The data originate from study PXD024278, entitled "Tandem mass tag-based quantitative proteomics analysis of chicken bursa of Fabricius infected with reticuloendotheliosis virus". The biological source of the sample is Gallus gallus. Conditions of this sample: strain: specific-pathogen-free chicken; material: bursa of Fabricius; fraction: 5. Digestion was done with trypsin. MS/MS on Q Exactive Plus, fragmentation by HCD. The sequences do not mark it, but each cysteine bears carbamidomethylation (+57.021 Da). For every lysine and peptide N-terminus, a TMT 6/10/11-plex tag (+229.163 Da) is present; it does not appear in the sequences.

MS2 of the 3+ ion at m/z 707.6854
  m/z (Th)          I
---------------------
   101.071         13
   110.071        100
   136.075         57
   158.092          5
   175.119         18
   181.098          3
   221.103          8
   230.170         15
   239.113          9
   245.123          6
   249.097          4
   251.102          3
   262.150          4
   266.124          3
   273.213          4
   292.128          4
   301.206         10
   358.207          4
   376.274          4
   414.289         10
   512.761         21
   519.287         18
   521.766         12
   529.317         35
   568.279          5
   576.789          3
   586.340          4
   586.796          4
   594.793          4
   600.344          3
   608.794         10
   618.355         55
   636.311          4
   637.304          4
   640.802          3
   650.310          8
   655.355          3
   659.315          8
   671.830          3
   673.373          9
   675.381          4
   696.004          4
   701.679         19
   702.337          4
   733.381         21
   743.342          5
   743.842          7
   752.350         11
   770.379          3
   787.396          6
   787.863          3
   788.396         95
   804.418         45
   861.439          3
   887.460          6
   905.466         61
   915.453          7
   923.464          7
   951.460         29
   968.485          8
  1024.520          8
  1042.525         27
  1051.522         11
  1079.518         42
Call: ALDGSDYQHTADVGSLSR
Assignment confidence: high, 99%
Other contenders: nothing close
Formula: C86[13C]4H142N25[15N]O33
Theoretical neutral mass: 2120.0337 Da
Mass error: +0.3 ppm
Share of listed intensity explained: 92%
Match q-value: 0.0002
Source protein: Microtubule actin crosslinking factor 1 (MACF1, A0A8V0Z4R2)
Species: Gallus gallus
Order not fixed by the main ion series: G14-L16
Labelled peaks: immonium H (110.071), b6 (788.396), y9 (905.466), immonium Y (136.075), y6 (618.355), y8 (804.418), b8 (1079.518), b3 (529.317), b7 (951.460), y10 (1042.525), y10-H2O++ (512.761), y7 (733.381), precursor-H2O+++ (701.679), y1 (175.119), y5 (519.287), whole tag (230.170), immonium Q (101.071), y10++ (521.766), b12++ (752.350), a8 (1051.522), b1 (301.206), b2 (414.289), b9++ (608.794), b5 (673.373), internal-HT (239.113), b10-H2O++ (650.310), internal-HT-H2O (221.103), y10-H2O (1024.520), b10++ (659.315), a7 (923.464), b12-H2O++ isotope (743.842), y8-NH3 (787.396), y2-NH3 (245.123), y9-H2O (887.460), y1-NH3 (158.092), b12-H2O++ (743.342), a1 (273.213), internal-YQ (292.128), b4 (586.340), y3-NH3 (358.207), y2 (262.150), b5-H2O (655.355), internal-QH (266.124), y6-H2O (600.344), y15-H2O++ (787.863), b6-H2O (770.379), y11-H2O++ (576.789)